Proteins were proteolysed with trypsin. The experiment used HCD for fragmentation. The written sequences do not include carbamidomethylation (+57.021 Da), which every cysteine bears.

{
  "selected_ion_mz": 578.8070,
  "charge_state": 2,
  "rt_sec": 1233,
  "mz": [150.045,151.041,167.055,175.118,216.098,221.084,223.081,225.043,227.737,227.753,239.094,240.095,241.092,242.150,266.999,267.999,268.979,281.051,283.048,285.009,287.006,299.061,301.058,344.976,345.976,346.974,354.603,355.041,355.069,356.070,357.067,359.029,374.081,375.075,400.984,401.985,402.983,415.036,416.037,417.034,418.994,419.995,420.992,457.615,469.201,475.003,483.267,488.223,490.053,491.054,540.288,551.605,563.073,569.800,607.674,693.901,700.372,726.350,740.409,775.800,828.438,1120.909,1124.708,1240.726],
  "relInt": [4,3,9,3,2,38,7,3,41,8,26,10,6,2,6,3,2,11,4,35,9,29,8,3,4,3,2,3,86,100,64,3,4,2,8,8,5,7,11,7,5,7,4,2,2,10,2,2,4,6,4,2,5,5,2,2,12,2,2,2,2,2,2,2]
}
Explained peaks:
ion	m/z
y1	175.118
b2	216.098
precursor-H2O++	569.800
y7	700.372
y8	828.438
Candidate: QSIQPGSAVNR (90%)
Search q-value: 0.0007